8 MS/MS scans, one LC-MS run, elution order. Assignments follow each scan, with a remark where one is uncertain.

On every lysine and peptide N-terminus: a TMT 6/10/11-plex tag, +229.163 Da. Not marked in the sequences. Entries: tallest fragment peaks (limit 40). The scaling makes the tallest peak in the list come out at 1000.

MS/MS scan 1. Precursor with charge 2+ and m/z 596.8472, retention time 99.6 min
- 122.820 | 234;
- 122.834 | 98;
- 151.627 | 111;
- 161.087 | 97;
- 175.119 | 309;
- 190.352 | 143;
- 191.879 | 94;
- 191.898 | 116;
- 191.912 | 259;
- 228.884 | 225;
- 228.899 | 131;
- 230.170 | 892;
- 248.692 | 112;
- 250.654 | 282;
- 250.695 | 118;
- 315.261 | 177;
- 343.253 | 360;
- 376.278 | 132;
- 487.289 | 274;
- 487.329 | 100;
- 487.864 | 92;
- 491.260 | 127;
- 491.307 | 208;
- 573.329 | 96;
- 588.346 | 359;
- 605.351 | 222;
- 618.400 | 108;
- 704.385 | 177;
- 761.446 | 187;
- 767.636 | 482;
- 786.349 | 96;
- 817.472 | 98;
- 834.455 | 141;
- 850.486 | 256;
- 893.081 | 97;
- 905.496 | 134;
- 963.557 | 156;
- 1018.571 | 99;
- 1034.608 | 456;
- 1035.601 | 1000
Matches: {"FLDTQALR": "tentative"}
Precursor neutral mass: 1191.680 Da
Peaks accounted for:
- 122.820 | 234 (unknown);
- 122.834 | 98 (unknown);
- 151.627 | 111 (unknown);
- 161.087 | 97 (unknown);
- 175.119 | 309 (y1);
- 190.352 | 143 (unknown);
- 191.879 | 94 (unknown);
- 191.898 | 116 (unknown);
- 191.912 | 259 (unknown);
- 228.884 | 225 (unknown);
- 228.899 | 131 (unknown);
- 230.170 | 892 (intact tag);
- 248.692 | 112 (unknown);
- 250.654 | 282 (unknown);
- 250.695 | 118 (unknown);
- 315.261 | 177 (unknown);
- 343.253 | 360 (unknown);
- 376.278 | 132 (unknown);
- 487.289 | 274 (unknown);
- 487.329 | 100 (unknown);
- 487.864 | 92 (unknown);
- 491.260 | 127 (unknown);
- 491.307 | 208 (unknown);
- 573.329 | 96 (unknown);
- 588.346 | 359 (y5);
- 605.351 | 222 (b3);
- 618.400 | 108 (unknown);
- 704.385 | 177 (unknown);
- 761.446 | 187 (unknown);
- 767.636 | 482 (unknown);
- 786.349 | 96 (unknown);
- 817.472 | 98 (unknown);
- 834.455 | 141 (b5);
- 850.486 | 256 (unknown);
- 893.081 | 97 (unknown);
- 905.496 | 134 (b6);
- 963.557 | 156 (unknown);
- 1018.571 | 99 (b7);
- 1034.608 | 456 (unknown);
- 1035.601 | 1000 (unknown)

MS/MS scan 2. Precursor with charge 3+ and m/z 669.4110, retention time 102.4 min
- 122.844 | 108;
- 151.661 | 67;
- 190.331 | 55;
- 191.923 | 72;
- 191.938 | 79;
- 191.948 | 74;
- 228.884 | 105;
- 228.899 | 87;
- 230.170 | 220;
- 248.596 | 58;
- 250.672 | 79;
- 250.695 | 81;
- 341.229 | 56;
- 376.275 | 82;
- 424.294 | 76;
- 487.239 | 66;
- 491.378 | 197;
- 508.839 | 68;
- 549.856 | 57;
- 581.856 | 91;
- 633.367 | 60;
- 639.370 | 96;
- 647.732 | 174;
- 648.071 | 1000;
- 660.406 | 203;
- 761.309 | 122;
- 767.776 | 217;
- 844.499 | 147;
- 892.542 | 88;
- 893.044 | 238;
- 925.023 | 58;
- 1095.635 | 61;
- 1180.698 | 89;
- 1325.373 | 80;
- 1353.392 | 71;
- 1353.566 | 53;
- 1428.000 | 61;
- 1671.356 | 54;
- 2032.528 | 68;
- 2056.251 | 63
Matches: no confident match
Precursor neutral mass: 2005.211 Da

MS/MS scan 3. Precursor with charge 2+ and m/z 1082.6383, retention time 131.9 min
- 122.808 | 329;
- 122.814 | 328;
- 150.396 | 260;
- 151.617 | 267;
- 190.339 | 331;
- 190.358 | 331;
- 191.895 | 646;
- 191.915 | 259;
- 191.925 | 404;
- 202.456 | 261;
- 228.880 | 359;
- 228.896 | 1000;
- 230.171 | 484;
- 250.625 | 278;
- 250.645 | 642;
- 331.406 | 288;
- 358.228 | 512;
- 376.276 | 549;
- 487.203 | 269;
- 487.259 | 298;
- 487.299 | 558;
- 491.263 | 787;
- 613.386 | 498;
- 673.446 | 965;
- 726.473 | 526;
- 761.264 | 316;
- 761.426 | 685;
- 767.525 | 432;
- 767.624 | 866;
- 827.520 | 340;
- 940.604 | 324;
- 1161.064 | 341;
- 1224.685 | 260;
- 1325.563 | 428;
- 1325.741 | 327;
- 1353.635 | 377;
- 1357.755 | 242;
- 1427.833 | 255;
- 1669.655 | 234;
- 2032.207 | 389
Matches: {"QVGVITISTFSEPTVK": "fairly confident"}
Molecular formula: C93[13C]8H168N20[15N]2O29
Monoisotopic mass: 2163.2557 Da
Error: +2.9 ppm
Explained intensity: 24%
Cleavages seen: 7 of 15
Precursor neutral mass: 2163.262 Da
Peaks accounted for:
- 122.808 | 329 (unknown);
- 122.814 | 328 (unknown);
- 150.396 | 260 (unknown);
- 151.617 | 267 (unknown);
- 190.339 | 331 (unknown);
- 190.358 | 331 (unknown);
- 191.895 | 646 (unknown);
- 191.915 | 259 (unknown);
- 191.925 | 404 (unknown);
- 202.456 | 261 (unknown);
- 228.880 | 359 (unknown);
- 228.896 | 1000 (unknown);
- 230.171 | 484 (intact tag);
- 250.625 | 278 (unknown);
- 250.645 | 642 (unknown);
- 331.406 | 288 (unknown);
- 358.228 | 512 (b1);
- 376.276 | 549 (y1);
- 487.203 | 269 (unknown);
- 487.259 | 298 (unknown);
- 487.299 | 558 (unknown);
- 491.263 | 787 (unknown);
- 613.386 | 498 (b4);
- 673.446 | 965 (y4);
- 726.473 | 526 (b5);
- 761.264 | 316 (unknown);
- 761.426 | 685 (unknown);
- 767.525 | 432 (unknown);
- 767.624 | 866 (unknown);
- 827.520 | 340 (b6);
- 940.604 | 324 (b7);
- 1161.064 | 341 (unknown);
- 1224.685 | 260 (unknown);
- 1325.563 | 428 (unknown);
- 1325.741 | 327 (unknown);
- 1353.635 | 377 (unknown);
- 1357.755 | 242 (unknown);
- 1427.833 | 255 (unknown);
- 1669.655 | 234 (unknown);
- 2032.207 | 389 (unknown)

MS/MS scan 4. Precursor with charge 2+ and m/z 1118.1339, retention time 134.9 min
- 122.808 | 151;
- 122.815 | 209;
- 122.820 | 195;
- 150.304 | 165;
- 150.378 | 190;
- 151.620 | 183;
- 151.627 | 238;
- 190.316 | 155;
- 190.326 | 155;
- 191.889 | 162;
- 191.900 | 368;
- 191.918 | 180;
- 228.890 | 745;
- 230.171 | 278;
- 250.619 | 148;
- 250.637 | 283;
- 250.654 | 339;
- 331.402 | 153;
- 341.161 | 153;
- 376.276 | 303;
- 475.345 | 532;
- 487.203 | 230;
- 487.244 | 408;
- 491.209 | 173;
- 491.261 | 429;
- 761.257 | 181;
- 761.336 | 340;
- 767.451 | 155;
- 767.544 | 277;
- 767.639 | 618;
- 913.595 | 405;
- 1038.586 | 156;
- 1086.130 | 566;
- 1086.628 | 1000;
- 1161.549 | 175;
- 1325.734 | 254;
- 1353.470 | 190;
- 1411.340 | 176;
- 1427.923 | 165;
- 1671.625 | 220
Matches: {"EAM(+15.99)ANGVLAGYPLIDVK": "tentative"}
Precursor neutral mass: 2234.253 Da
Peaks accounted for:
- 122.808 | 151 (unknown);
- 122.815 | 209 (unknown);
- 122.820 | 195 (unknown);
- 150.304 | 165 (unknown);
- 150.378 | 190 (unknown);
- 151.620 | 183 (unknown);
- 151.627 | 238 (unknown);
- 190.316 | 155 (unknown);
- 190.326 | 155 (unknown);
- 191.889 | 162 (unknown);
- 191.900 | 368 (unknown);
- 191.918 | 180 (unknown);
- 228.890 | 745 (unknown);
- 230.171 | 278 (intact tag);
- 250.619 | 148 (unknown);
- 250.637 | 283 (unknown);
- 250.654 | 339 (unknown);
- 331.402 | 153 (unknown);
- 341.161 | 153 (unknown);
- 376.276 | 303 (y1);
- 475.345 | 532 (y2);
- 487.203 | 230 (unknown);
- 487.244 | 408 (unknown);
- 491.209 | 173 (unknown);
- 491.261 | 429 (unknown);
- 761.257 | 181 (unknown);
- 761.336 | 340 (unknown);
- 767.451 | 155 (unknown);
- 767.544 | 277 (unknown);
- 767.639 | 618 (unknown);
- 913.595 | 405 (y6);
- 1038.586 | 156 (unknown);
- 1086.130 | 566 (prec-CH4SO^2);
- 1086.628 | 1000 (prec-CH4SO^2 13C);
- 1161.549 | 175 (unknown);
- 1325.734 | 254 (unknown);
- 1353.470 | 190 (unknown);
- 1411.340 | 176 (unknown);
- 1427.923 | 165 (unknown);
- 1671.625 | 220 (unknown)

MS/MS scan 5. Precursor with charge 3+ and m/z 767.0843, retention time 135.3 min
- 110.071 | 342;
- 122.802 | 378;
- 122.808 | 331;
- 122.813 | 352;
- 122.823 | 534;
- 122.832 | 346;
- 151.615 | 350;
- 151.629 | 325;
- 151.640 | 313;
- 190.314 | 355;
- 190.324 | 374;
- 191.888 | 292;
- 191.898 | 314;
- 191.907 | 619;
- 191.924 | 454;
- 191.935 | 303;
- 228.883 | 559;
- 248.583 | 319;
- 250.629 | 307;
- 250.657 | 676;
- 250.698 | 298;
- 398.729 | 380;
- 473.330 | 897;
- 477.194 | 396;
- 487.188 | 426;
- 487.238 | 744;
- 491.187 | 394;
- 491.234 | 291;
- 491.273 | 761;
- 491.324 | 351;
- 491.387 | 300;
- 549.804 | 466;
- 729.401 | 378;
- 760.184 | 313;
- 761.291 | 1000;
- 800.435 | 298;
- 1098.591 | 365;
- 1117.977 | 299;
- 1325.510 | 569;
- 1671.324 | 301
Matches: {"AELADALNAYIEHDAPK": "leaning"}
Precursor neutral mass: 2298.231 Da
Peaks accounted for:
- 110.071 | 342 (Imm-H);
- 122.802 | 378 (unknown);
- 122.808 | 331 (unknown);
- 122.813 | 352 (unknown);
- 122.823 | 534 (unknown);
- 122.832 | 346 (unknown);
- 151.615 | 350 (unknown);
- 151.629 | 325 (unknown);
- 151.640 | 313 (unknown);
- 190.314 | 355 (unknown);
- 190.324 | 374 (unknown);
- 191.888 | 292 (unknown);
- 191.898 | 314 (unknown);
- 191.907 | 619 (unknown);
- 191.924 | 454 (unknown);
- 191.935 | 303 (unknown);
- 228.883 | 559 (unknown);
- 248.583 | 319 (unknown);
- 250.629 | 307 (unknown);
- 250.657 | 676 (unknown);
- 250.698 | 298 (unknown);
- 398.729 | 380 (y5^2);
- 473.330 | 897 (y2);
- 477.194 | 396 (unknown);
- 487.188 | 426 (unknown);
- 487.238 | 744 (unknown);
- 491.187 | 394 (unknown);
- 491.234 | 291 (unknown);
- 491.273 | 761 (unknown);
- 491.324 | 351 (unknown);
- 491.387 | 300 (unknown);
- 549.804 | 466 (unknown);
- 729.401 | 378 (b5);
- 760.184 | 313 (unknown);
- 761.291 | 1000 (unknown);
- 800.435 | 298 (b6);
- 1098.591 | 365 (b9);
- 1117.977 | 299 (unknown);
- 1325.510 | 569 (unknown);
- 1671.324 | 301 (unknown)

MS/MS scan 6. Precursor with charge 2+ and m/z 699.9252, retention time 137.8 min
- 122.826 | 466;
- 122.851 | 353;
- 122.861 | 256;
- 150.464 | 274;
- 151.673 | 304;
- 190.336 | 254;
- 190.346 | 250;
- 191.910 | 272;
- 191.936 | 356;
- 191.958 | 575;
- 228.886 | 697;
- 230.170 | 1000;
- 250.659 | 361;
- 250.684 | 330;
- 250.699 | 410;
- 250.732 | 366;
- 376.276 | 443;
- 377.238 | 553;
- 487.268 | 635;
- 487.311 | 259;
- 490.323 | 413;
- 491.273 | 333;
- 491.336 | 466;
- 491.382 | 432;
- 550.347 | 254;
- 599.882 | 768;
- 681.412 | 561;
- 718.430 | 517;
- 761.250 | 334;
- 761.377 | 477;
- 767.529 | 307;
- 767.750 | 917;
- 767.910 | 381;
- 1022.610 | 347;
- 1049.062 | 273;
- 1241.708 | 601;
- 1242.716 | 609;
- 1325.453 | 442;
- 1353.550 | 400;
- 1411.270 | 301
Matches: {"FLLDGTFK": "tentative"}
Precursor neutral mass: 1397.836 Da
Peaks accounted for:
- 122.826 | 466 (unknown);
- 122.851 | 353 (unknown);
- 122.861 | 256 (unknown);
- 150.464 | 274 (unknown);
- 151.673 | 304 (unknown);
- 190.336 | 254 (unknown);
- 190.346 | 250 (unknown);
- 191.910 | 272 (unknown);
- 191.936 | 356 (unknown);
- 191.958 | 575 (unknown);
- 228.886 | 697 (unknown);
- 230.170 | 1000 (intact tag);
- 250.659 | 361 (unknown);
- 250.684 | 330 (unknown);
- 250.699 | 410 (unknown);
- 250.732 | 366 (unknown);
- 376.276 | 443 (y1);
- 377.238 | 553 (b1);
- 487.268 | 635 (unknown);
- 487.311 | 259 (unknown);
- 490.323 | 413 (b2);
- 491.273 | 333 (unknown);
- 491.336 | 466 (unknown);
- 491.382 | 432 (unknown);
- 550.347 | 254 (unknown);
- 599.882 | 768 (unknown);
- 681.412 | 561 (y4);
- 718.430 | 517 (b4);
- 761.250 | 334 (unknown);
- 761.377 | 477 (unknown);
- 767.529 | 307 (unknown);
- 767.750 | 917 (unknown);
- 767.910 | 381 (unknown);
- 1022.610 | 347 (y7);
- 1049.062 | 273 (unknown);
- 1241.708 | 601 (unknown);
- 1242.716 | 609 (unknown);
- 1325.453 | 442 (unknown);
- 1353.550 | 400 (unknown);
- 1411.270 | 301 (unknown)

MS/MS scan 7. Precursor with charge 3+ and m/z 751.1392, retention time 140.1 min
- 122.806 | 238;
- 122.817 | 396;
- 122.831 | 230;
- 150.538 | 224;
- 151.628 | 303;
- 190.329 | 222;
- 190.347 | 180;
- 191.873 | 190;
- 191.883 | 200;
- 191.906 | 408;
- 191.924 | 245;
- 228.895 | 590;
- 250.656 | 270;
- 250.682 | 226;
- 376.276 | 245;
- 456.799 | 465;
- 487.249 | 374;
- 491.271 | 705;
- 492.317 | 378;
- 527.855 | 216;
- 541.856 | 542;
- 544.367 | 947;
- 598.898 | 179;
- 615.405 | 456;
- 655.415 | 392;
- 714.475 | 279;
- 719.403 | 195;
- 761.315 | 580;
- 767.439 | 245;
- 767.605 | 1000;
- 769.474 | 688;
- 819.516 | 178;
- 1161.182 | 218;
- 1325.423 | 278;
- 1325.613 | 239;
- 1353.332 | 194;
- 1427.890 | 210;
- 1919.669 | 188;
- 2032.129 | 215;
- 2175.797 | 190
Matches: {"KPLDAVINIDVAPAK": "confident"}
Molecular formula: C95[13C]12H182N21[15N]3O27
Monoisotopic mass: 2250.3920 Da
Error: +1.7 ppm
Explained intensity: 33%
Cleavages seen: 8 of 14
Precursor neutral mass: 2250.396 Da
Peaks accounted for:
- 122.806 | 238 (unknown);
- 122.817 | 396 (unknown);
- 122.831 | 230 (unknown);
- 150.538 | 224 (unknown);
- 151.628 | 303 (unknown);
- 190.329 | 222 (unknown);
- 190.347 | 180 (unknown);
- 191.873 | 190 (unknown);
- 191.883 | 200 (unknown);
- 191.906 | 408 (unknown);
- 191.924 | 245 (unknown);
- 228.895 | 590 (unknown);
- 250.656 | 270 (unknown);
- 250.682 | 226 (unknown);
- 376.276 | 245 (y1);
- 456.799 | 465 (b4^2);
- 487.249 | 374 (unknown);
- 491.271 | 705 (unknown);
- 492.317 | 378 (b5^2);
- 527.855 | 216 (unknown);
- 541.856 | 542 (b6^2);
- 544.367 | 947 (y3);
- 598.898 | 179 (unknown);
- 615.405 | 456 (y4);
- 655.415 | 392 (b8^2);
- 714.475 | 279 (y5);
- 719.403 | 195 (y12-NH3^2);
- 761.315 | 580 (unknown);
- 767.439 | 245 (unknown);
- 767.605 | 1000 (unknown);
- 769.474 | 688 (b10^2);
- 819.516 | 178 (unknown);
- 1161.182 | 218 (unknown);
- 1325.423 | 278 (unknown);
- 1325.613 | 239 (unknown);
- 1353.332 | 194 (unknown);
- 1427.890 | 210 (unknown);
- 1919.669 | 188 (unknown);
- 2032.129 | 215 (unknown);
- 2175.797 | 190 (unknown)

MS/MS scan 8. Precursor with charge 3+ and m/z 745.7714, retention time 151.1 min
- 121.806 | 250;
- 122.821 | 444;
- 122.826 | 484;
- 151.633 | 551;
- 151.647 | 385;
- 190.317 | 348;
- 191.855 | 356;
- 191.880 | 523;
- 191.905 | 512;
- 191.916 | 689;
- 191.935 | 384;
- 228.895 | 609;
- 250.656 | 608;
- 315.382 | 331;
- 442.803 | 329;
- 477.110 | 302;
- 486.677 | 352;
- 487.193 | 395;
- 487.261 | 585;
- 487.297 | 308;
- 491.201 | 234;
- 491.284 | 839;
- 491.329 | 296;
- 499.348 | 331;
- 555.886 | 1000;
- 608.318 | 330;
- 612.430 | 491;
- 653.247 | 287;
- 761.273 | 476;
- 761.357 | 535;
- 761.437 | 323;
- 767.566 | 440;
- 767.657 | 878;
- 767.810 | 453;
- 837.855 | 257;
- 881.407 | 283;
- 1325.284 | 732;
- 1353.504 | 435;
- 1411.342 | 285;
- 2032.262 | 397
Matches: {"KPISILLMGTDTGAFGR": "fairly confident"}
Molecular formula: C95[13C]8H173N23[15N]2O27S
Monoisotopic mass: 2234.2863 Da
Error: +2.7 ppm
Explained intensity: 15%
Cleavages seen: 6 of 16
Precursor neutral mass: 2234.292 Da
Peaks accounted for:
- 121.806 | 250 (unknown);
- 122.821 | 444 (unknown);
- 122.826 | 484 (unknown);
- 151.633 | 551 (unknown);
- 151.647 | 385 (unknown);
- 190.317 | 348 (unknown);
- 191.855 | 356 (unknown);
- 191.880 | 523 (unknown);
- 191.905 | 512 (unknown);
- 191.916 | 689 (unknown);
- 191.935 | 384 (unknown);
- 228.895 | 609 (unknown);
- 250.656 | 608 (unknown);
- 315.382 | 331 (unknown);
- 442.803 | 329 (b4^2);
- 477.110 | 302 (unknown);
- 486.677 | 352 (unknown);
- 487.193 | 395 (unknown);
- 487.261 | 585 (unknown);
- 487.297 | 308 (unknown);
- 491.201 | 234 (unknown);
- 491.284 | 839 (unknown);
- 491.329 | 296 (unknown);
- 499.348 | 331 (b5^2);
- 555.886 | 1000 (b6^2);
- 608.318 | 330 (y6);
- 612.430 | 491 (b7^2);
- 653.247 | 287 (unknown);
- 761.273 | 476 (unknown);
- 761.357 | 535 (unknown);
- 761.437 | 323 (unknown);
- 767.566 | 440 (unknown);
- 767.657 | 878 (unknown);
- 767.810 | 453 (unknown);
- 837.855 | 257 (unknown);
- 881.407 | 283 (y9);
- 1325.284 | 732 (unknown);
- 1353.504 | 435 (unknown);
- 1411.342 | 285 (unknown);
- 2032.262 | 397 (unknown)

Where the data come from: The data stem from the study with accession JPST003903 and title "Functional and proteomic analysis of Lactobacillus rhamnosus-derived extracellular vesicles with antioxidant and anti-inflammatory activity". Taxonomy: Lacticaseibacillus rhamnosus. Protein cleavage by trypsin. MS2 fragmentation method: HCD.